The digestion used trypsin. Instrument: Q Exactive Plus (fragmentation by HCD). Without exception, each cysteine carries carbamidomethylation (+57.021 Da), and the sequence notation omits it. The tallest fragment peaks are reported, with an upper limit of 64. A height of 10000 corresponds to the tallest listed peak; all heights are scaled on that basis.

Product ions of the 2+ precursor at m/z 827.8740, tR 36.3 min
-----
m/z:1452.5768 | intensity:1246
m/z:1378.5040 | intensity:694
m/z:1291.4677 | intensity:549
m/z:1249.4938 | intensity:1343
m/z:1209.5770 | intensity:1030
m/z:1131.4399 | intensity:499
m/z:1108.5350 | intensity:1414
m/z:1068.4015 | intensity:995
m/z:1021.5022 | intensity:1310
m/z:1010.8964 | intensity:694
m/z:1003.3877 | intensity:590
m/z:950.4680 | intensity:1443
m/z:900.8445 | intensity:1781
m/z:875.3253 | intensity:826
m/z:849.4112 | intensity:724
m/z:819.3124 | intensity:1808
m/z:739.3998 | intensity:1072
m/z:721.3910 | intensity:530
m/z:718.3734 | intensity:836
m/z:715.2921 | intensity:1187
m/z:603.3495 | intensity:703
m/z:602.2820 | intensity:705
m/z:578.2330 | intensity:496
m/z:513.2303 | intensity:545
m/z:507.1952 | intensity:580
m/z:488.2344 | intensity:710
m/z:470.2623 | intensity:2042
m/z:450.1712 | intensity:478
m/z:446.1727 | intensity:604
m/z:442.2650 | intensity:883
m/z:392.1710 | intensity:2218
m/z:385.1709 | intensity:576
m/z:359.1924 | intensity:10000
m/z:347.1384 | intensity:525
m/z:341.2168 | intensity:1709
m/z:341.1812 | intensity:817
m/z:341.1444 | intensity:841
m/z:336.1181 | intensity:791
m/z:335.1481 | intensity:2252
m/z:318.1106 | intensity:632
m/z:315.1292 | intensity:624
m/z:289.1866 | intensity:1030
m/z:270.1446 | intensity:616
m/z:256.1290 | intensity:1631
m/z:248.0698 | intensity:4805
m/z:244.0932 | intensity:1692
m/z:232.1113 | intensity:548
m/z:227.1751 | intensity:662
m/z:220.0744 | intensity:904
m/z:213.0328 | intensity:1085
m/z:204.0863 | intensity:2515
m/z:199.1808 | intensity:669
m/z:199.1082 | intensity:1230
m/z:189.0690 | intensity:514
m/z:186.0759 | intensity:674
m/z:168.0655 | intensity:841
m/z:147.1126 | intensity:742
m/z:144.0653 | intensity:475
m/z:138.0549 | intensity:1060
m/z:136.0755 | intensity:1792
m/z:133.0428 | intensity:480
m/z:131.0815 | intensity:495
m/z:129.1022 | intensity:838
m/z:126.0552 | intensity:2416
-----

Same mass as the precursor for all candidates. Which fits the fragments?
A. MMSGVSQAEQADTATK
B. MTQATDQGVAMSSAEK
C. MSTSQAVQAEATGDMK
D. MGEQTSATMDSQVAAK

Answer: D
b and y ions matched: 1 for A, 1 for B, 1 for C and 12 for D.

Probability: 99%
Fragment ions: y1-H2O at 129.1022; y1 at 147.1126; b2 at 189.0690; y3 at 289.1866; b3 at 318.1106; b4 at 446.1727; y6 at 603.3495; y7 at 718.3734; y8 at 849.4112; y9 at 950.4680; y10 at 1021.5022; y11 at 1108.5350; y12 at 1209.5770; b12-H2O at 1249.4938